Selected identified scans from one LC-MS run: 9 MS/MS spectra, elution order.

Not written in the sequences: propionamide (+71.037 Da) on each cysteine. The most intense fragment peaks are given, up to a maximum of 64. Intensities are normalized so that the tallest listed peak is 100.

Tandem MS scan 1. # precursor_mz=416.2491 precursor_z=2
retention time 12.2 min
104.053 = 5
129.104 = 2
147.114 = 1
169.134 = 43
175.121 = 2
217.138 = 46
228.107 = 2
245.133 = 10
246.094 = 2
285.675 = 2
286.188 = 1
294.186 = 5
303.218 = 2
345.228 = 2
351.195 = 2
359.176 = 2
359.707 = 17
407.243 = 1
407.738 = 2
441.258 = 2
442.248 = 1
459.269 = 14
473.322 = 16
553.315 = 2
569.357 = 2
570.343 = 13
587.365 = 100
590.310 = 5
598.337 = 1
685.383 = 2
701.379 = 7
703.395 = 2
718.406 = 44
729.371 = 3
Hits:
  LMNGLRK	95%
Calculated monoisotopic mass: 830.4796 Da; Mass error: +4.8 ppm; Share of listed intensity explained: 78%; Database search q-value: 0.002; Protein: Large ribosomal subunit protein bL20 (rplT, A0A1M6F744); Order taken from the database: G4-L5
Matched peaks: immonium M 104.05; y1-18 129.10; y1 147.11; a2 217.14; b2 245.13; int. MN 246.09; y5-17^2 285.68; y2-17 286.19; y5^2 294.19; y2 303.22; y6-17^2 351.20; b3 359.18; y6^2 359.71; p-18^2 407.24; p-17^2 407.74; int. NGLR 441.26; y4 473.32; y5-17 570.34; y5 587.37; b6 685.38; y6-17 701.38; y6 718.41

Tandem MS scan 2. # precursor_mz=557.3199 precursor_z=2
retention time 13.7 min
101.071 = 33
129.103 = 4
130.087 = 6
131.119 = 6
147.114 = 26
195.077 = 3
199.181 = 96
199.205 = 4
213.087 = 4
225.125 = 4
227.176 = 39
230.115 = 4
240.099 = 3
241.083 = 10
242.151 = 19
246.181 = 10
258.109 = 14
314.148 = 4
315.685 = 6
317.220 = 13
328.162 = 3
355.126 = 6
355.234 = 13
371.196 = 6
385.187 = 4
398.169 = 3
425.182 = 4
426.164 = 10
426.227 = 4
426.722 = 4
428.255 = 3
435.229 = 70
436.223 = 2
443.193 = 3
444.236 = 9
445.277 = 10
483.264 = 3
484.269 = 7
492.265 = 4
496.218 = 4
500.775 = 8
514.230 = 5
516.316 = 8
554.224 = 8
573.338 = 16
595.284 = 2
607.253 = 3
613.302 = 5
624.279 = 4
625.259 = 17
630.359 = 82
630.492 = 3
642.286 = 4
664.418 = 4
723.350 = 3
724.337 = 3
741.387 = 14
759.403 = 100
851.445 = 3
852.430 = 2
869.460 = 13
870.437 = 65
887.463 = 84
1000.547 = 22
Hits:
  ILQEGGAQAVK	99%
Calculated monoisotopic mass: 1112.6190 Da; Mass error: +5.6 ppm; Share of listed intensity explained: 84%; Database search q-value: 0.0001; Protein: 3-methyl-2-oxobutanoate hydroxymethyltransferase (panB, A0A1M6DZG1); Order taken from the database: none
Matched peaks: immonium Q 101.07; y1-18 129.10; y1-17 130.09; y1 147.11; a2 199.18; b2 227.18; int. QE-28 230.12; int. QE-18 240.10; int. LQ 242.15; y2 246.18; int. QE 258.11; int. GGAQ 314.15; y7^2 315.69; y3 317.22; int. GAQA 328.16; b3 355.23; y8-18^2 371.20; y4-17 428.26; y9-18^2 435.23; y9^2 444.24; y4 445.28; y10-17^2 492.27; y10^2 500.78; y5 516.32; y6 573.34; y7 630.36; y8-18 741.39; y8 759.40; y9-18 869.46; y9-17 870.44; y9 887.46; y10 1000.55

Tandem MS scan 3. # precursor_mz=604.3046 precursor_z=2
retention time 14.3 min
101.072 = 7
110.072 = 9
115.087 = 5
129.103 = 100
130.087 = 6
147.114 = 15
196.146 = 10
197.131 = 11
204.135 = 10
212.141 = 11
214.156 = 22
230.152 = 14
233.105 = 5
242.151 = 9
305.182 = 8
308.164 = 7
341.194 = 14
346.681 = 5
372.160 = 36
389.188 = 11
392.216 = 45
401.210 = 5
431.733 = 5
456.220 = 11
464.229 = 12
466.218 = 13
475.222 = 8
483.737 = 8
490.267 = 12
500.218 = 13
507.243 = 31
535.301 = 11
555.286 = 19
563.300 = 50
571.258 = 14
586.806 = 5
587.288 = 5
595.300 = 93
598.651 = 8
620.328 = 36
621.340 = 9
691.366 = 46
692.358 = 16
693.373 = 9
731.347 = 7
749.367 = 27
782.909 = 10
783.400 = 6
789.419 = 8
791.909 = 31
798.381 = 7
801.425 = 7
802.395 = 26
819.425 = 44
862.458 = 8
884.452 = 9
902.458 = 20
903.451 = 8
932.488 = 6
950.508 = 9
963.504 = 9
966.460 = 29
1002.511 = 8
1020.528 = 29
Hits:
  QLM[Oxidation]QALDSGTK	99%
Calculated monoisotopic mass: 1206.5914 Da; Mass error: +2.7 ppm; Share of listed intensity explained: 59%; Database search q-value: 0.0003; Protein: Thiosulfate reductase / polysulfide reductase chain A (SAMN02745219_00144, A0A1M6AHT1); Order taken from the database: Q1-L2, G9-T10
Matched peaks: a1 101.07; y1-18 129.10; y1-17 130.09; y1 147.11; a2 214.16; y2-18 230.15; b2 242.15; y3 305.18; b3-17 372.16; b3 389.19; y4 392.22; y8-18^2 401.21; y9-17^2 475.22; y9^2 483.74; b4-17 500.22; y5 507.24; b5-17 571.26; p-18^2 595.30; y6 620.33; y7 691.37; b7-18 798.38; y8-17 802.40; y8 819.43; y9-64 902.46; y9 966.46

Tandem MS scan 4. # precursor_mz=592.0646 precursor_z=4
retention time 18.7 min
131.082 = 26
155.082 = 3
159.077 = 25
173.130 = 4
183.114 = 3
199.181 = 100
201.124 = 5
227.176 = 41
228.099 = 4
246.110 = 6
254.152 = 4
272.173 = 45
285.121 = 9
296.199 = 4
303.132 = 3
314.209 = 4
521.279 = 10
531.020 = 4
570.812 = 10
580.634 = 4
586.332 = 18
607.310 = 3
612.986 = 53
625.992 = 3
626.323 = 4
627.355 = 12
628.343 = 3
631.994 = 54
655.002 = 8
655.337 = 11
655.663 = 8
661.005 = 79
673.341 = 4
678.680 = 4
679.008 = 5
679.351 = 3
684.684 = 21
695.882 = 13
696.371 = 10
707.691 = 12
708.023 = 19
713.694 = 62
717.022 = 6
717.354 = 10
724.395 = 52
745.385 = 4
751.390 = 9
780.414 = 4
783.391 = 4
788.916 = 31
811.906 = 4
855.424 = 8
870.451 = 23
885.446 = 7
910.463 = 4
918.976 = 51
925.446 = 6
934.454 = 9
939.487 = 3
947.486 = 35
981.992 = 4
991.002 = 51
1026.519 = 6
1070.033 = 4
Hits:
  ILSASGPYEGHLVRPSDGKEPR	99%
Calculated monoisotopic mass: 2364.2186 Da; Mass error: +4.5 ppm; Share of listed intensity explained: 84%; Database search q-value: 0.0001; Protein: 4Fe-4S dicluster domain-containing protein (SAMN02745219_03545, A0A1M6MWH4); Order taken from the database: G6-P7, P15-D17, K19-E20, P21-R22
Matched peaks: int. SA-28 131.08; int. GP 155.08; int. SA 159.08; int. LS-28 173.13; int. LS-18 183.11; a2 199.18; int. LS 201.12; b2 227.18; int. SAS-18 228.10; int. SAS 246.11; y2 272.17; b3-18 296.20; int. SASG 303.13; b3 314.21; y9^2 521.28; y10^2 570.81; y15^3 580.63; y5 586.33; b18^3 612.99; y11^2 627.36; y17^3 631.99; y18^3 661.01; y19^3 684.68; y12^2 695.88; y20^3 713.69; y13^2 724.40; y21^3 751.39; y14^2 788.92; y15^2 870.45; y8 885.45; b18-17^2 910.46; b18^2 918.98; y17^2 947.49; y18-18^2 981.99; y18^2 991.00; y19^2 1026.52; y20^2 1070.03

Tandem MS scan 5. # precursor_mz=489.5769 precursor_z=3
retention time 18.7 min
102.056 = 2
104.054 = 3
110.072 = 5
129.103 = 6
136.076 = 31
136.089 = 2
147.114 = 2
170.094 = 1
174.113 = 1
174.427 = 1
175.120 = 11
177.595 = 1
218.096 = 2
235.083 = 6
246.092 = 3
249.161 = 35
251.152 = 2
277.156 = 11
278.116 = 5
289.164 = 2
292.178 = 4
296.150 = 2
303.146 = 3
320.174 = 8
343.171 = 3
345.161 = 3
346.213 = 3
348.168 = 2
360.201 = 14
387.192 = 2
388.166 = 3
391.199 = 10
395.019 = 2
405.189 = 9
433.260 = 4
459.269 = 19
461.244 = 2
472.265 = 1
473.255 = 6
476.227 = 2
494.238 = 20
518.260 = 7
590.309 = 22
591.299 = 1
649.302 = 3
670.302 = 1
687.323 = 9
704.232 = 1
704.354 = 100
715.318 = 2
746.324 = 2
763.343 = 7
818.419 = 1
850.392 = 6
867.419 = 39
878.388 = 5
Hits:
  HLGGEPLNMGDAGAK	90%
Calculated monoisotopic mass: 1465.6984 Da; Mass error: +7.2 ppm; Share of listed intensity explained: 15%; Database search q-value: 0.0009; Protein: DUF3786 domain-containing protein (SAMN02745219_00942, A0A1M6DKE7); Order taken from the database: H1-L2, G3-E5, A12-A14
Matched peaks: immonium E 102.06; immonium M 104.05; immonium H 110.07; y1-18 129.10; y1 147.11; b2 251.15; b6^2 296.15; y4 346.21; y5 461.24; b5-18 476.23; b5 494.24; y6 518.26; b6 591.30; y7 649.30; y8-17 746.32; y8 763.34; b8 818.42

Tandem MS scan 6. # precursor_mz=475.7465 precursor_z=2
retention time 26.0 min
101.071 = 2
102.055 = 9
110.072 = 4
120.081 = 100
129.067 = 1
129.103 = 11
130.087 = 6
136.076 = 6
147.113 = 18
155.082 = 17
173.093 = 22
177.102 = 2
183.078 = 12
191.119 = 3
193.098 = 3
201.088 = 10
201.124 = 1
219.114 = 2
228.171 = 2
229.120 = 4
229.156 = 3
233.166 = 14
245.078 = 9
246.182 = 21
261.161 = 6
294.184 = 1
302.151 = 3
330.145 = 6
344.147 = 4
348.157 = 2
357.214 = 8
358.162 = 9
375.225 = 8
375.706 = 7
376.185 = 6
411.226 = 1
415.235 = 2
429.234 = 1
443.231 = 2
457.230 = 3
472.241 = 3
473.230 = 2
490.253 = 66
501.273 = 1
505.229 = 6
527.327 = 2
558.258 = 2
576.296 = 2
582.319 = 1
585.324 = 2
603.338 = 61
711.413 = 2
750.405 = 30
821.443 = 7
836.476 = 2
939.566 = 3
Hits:
  EAFLDEVK	99%
Calculated monoisotopic mass: 949.4757 Da; Mass error: +2.9 ppm; Share of listed intensity explained: 89%; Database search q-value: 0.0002; Protein: Polyribonucleotide nucleotidyltransferase (pnp, A0A1M6B5I4); Order taken from the database: none
Matched peaks: a1 102.06; immonium F 120.08; y1-18 129.10; y1-17 130.09; y1 147.11; a2 173.09; b2-18 183.08; int. AF-28 191.12; b2 201.09; int. LD-28 201.12; int. AF 219.11; y2-18 228.17; int. LD 229.12; y2-17 229.16; int. FL-28 233.17; int. DE 245.08; y2 246.18; int. FL 261.16; b3-18 330.15; int. DEV 344.15; b3 348.16; y3-18 357.21; int. LDE 358.16; y3 375.23; y6^2 375.71; y7^2 411.23; b4-18 443.23; int. LDEV 457.23; y4-18 472.24; y4-17 473.23; y4 490.25; int. FLDE 505.23; b5-18 558.26; y5-18 585.32; y5 603.34; y6 750.41; y7 821.44

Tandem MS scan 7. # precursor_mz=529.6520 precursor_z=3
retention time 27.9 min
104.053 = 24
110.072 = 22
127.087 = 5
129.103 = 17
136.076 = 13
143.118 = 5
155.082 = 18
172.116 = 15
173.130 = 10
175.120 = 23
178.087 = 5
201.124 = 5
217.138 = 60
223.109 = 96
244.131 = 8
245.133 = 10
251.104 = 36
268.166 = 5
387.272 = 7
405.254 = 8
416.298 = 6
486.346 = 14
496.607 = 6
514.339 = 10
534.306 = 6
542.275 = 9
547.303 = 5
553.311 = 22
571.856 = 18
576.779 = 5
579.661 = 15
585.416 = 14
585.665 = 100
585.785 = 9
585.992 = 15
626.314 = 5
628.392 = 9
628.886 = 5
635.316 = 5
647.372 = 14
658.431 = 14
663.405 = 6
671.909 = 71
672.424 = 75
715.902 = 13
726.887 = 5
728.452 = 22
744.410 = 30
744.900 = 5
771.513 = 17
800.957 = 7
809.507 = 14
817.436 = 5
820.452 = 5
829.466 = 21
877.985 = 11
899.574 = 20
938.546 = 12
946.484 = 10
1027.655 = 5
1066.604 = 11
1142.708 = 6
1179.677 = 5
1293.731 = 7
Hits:
  MLSIDKQLEIIKR	99%
Calculated monoisotopic mass: 1585.9225 Da; Mass error: +7.3 ppm; Share of listed intensity explained: 30%; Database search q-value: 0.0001; Protein: Tyrosine--tRNA ligase (tyrS, A0A1M6F513); Order taken from the database: E9-I10, I11-K12
Matched peaks: immonium M 104.05; y1 175.12; a2 217.14; b2 245.13; y3 416.30; y8^2 514.34; b5-18 542.28; y9^2 571.86; y10^2 628.39; y5 658.43; y11-17^2 663.41; y11^2 671.91; y12^2 728.45; y6 771.51; y7 899.57; y8 1027.66; y9 1142.71

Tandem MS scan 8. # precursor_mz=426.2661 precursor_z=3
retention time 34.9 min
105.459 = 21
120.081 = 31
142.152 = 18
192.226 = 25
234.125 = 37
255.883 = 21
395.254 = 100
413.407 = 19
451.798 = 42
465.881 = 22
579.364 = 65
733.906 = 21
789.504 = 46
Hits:
  NFILPIYLKR	90%
Calculated monoisotopic mass: 1275.7703 Da; Mass error: +4.8 ppm; Share of listed intensity explained: 69%; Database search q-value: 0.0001; Protein: Trehalose synthase (ADP-glucose) (SAMN02745219_00154, A0A1M6AI09); Order taken from the database: N1-I3, P5-I6, Y7-R10
Matched peaks: immonium F 120.08; a2 234.13; y6^2 395.25; y7^2 451.80; y4 579.36; y6 789.50

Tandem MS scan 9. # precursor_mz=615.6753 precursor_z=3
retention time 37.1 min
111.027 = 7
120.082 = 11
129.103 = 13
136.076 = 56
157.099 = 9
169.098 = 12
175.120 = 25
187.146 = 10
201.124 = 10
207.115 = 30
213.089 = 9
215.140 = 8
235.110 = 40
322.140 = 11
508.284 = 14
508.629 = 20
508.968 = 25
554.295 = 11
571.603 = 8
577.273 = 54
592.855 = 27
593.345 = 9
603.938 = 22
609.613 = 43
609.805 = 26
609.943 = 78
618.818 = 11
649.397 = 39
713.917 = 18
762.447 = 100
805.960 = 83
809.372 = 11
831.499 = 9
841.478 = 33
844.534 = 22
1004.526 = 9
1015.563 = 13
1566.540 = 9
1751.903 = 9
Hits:
  YASPELASALRLPGMIR	90%
Calculated monoisotopic mass: 1843.9978 Da; Mass error: +3.4 ppm; Share of listed intensity explained: 53%; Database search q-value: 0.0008; Protein: succinate dehydrogenase (SAMN02745219_01469, A0A1M6FHB4); Order taken from the database: A7-I16
Matched peaks: immonium Y 136.08; y1 175.12; a2 207.12; b2 235.11; b3 322.14; y14^3 508.63; y14^3 13C 508.97; y11^2 592.86; y12^2 649.40; y13^2 713.92; y14^2 762.45; y15^2 805.96; y16^2 841.48

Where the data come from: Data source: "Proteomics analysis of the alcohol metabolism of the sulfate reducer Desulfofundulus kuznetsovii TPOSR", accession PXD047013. This sample is of Desulfofundulus sp. TPOSR origin. Digested with trypsin. Note that the data were acquired on Orbitrap Exploris 480 with HCD fragmentation.